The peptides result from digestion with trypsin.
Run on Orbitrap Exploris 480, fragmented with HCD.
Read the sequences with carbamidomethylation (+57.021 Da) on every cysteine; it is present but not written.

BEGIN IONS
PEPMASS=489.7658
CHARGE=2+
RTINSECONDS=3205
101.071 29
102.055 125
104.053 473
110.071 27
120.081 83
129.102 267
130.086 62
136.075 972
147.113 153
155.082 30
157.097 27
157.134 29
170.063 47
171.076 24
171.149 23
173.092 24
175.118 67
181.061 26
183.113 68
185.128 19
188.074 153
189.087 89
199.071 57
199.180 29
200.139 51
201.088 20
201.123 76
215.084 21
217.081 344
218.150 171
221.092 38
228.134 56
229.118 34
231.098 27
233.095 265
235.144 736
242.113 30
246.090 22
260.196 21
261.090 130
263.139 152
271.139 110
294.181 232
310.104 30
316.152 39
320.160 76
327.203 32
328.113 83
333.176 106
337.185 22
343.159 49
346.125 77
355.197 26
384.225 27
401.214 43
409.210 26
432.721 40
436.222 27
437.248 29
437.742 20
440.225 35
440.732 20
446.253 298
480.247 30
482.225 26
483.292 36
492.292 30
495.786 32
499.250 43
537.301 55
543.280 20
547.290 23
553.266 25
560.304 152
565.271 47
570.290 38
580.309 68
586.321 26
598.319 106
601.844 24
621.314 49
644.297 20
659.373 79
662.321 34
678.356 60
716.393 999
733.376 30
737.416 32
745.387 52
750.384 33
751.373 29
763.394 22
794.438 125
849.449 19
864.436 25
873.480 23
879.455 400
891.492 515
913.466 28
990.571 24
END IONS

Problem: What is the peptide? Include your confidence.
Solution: VYGVNLDAK (confidence 99%)

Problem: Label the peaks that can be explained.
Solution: 129.102 (y1-H2O), 130.086 (y1-NH3), 136.075 (imm Y), 147.113 (y1), 157.097 (internal GV), 200.139 (y2-H2O), 201.123 (y2-NH3), 218.150 (y2), 221.092 (internal YG), 228.134 (internal NL), 229.118 (internal LD), 235.144 (a2), 263.139 (b2), 271.139 (internal GVN), 316.152 (y3-NH3), 320.160 (b3), 327.203 (internal VNL), 333.176 (y3), 343.159 (internal NLD), 384.225 (internal GVNL), 401.214 (b4-H2O), 543.280 (y5-NH3), 560.304 (y5), 659.373 (y6), 716.393 (y7), 879.455 (y8)
Probable second peptide in the scan: MESEVPGSIKDFK/3 at m/z 489.58, with 261.090 (b2), 294.181 (y2), 409.210 (y3), 537.301 (y4), 737.416 (y6), 794.438 (y7), 891.492 (y8)